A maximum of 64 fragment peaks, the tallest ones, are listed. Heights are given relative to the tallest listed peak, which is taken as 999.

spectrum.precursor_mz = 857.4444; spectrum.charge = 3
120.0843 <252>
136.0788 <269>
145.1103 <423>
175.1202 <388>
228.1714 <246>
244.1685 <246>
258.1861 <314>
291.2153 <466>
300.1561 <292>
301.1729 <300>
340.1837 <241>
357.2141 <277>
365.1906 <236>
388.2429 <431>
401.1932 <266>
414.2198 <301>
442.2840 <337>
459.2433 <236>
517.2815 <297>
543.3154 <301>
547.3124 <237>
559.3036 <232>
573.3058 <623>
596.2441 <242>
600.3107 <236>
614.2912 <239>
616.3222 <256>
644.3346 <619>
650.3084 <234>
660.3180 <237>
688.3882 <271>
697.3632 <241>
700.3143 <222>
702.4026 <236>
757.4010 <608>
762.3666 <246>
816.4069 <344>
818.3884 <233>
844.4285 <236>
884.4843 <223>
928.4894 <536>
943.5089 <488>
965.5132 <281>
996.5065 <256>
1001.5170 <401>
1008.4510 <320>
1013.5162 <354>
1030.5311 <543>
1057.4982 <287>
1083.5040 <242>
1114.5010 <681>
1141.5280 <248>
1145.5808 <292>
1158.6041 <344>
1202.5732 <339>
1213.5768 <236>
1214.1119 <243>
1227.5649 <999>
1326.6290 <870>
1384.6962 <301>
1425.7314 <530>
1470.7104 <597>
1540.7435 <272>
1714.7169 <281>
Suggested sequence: [iTRAQ4plex]-LAIMERDGDGPIQSWLAAQAQR
Confidence: high, 90%
Alternative assignments: none close
Modifications: an iTRAQ 4-plex tag on the N-terminus; Precursor error: -3.1 ppm; Intensity explained: 23%; Protein: Carbon-nitrogen hydrolase family protein (DN052_05530, A0A2W1K6Y1); Order not fixed by the main ion series: L1-E5, R6-G8, P11-I12, Q13-S14, W15-L16, A18-Q21
Fragment annotation:
145.1103	intact tag
175.1202	y1
573.3058	y5
644.3346	y6
702.4026	b5
943.5089	y8
1013.5162	b8-NH3
1030.5311	b8
1145.5808	b9
1158.6041	y10
1202.5732	b10
1425.7314	y13

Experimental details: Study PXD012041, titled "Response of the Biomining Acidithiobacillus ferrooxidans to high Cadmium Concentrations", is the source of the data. Source organism: Acidithiobacillus ferrooxidans ATCC 53993. Cells washed, sonicated; proteins precipitated, reduced (TCEP), alkylated (MMTS), trypsin-digested, iTRAQ 4-plex labelled (114 control, 115 adapted 100 mM CdSO4, 116 75 mM CdSO4 shock), pooled; nanoLC C18 250 min gradient, TripleTOF 5600 IDA. Sample conditions: strain: ATCC 53993; material: cells; itraq mix: control (114), adapted to 100 mM CdSO4 (115), 60 min shock in 75 mM CdSO4 (116). Protease used: trypsin. Spectra were acquired on TripleTOF 5600.